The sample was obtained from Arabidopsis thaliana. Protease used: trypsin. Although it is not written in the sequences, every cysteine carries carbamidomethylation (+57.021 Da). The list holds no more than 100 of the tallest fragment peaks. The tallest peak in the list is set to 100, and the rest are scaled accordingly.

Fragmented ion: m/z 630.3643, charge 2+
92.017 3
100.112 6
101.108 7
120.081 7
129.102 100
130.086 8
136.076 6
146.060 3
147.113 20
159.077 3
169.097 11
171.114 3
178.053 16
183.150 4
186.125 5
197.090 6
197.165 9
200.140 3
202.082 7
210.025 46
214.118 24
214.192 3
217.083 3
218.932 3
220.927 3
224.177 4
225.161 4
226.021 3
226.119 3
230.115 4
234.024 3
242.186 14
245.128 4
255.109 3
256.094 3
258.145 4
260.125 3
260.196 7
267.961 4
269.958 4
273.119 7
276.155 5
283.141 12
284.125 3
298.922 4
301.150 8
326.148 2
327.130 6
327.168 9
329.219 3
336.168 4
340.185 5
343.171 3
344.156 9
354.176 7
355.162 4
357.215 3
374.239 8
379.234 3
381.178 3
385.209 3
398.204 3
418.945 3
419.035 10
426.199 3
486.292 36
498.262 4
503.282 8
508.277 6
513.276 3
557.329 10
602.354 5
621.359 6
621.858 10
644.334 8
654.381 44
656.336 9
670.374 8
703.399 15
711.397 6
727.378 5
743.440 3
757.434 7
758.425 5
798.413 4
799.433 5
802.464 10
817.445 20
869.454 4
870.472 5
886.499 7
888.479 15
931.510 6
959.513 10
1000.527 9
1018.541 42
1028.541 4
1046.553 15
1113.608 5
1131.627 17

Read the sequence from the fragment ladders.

The precursor at m/z 630.3643, charge 2+, has a neutral mass of 1258.714 Da.

We read the y series from the C-terminus, starting from water plus a proton (19.018):
y1 147.113: +128.095 = K
y2 260.196: +113.083 = L/I
y3 374.239: +114.043 = N
y4 503.282: +129.043 = E
y5 602.354: +99.072 = V
y6 703.399: +101.045 = T
y7 802.464: +99.065 = V
y8 931.510: +129.046 = E
y9 1018.541: +87.031 = S
y10 1131.627: +113.086 = L/I
Delta mass, final y ion to intact peptide (MH+): 128.09 = K

The b ions, taken from the N-terminus, build up from a proton (1.007):
b2 242.186: +241.179 = a gap that fits K + L/I (order open)
b3 329.219: +87.033 = S
b5 557.329: +228.110 = a gap that fits D + L/I, or E + V, or M + P (order open)
b(n) 886.499: +329.170 = a stretch of undetermined residues
b(n) 1000.527: +114.028 = N
b(n) 1113.608: +113.081 = L/I
From the final b ion to the whole peptide (MH+ minus water): 128.10 = K

Peptide matched to the spectrum: KLSEVTVENLK, computed mass 1258.713 Da. Telling L from I takes more than these masses.

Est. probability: 0.99
Annotation: 101.11 a1; 129.10 y1-H2O; 130.09 y1-NH3; 147.11 y1; 214.19 a2; 224.18 b2-H2O; 225.16 b2-NH3; 242.19 b2; 260.20 y2; 329.22 b3; 357.22 y3-NH3; 374.24 y3; 503.28 y4; 557.33 b5; 602.35 y5; 621.36 prec-H2O++; 621.86 prec-NH3++; 703.40 y6; 802.46 y7; 869.45 b8-NH3; 886.50 b8; 931.51 y8; 1000.53 b9; 1018.54 y9; 1113.61 b10; 1131.63 y10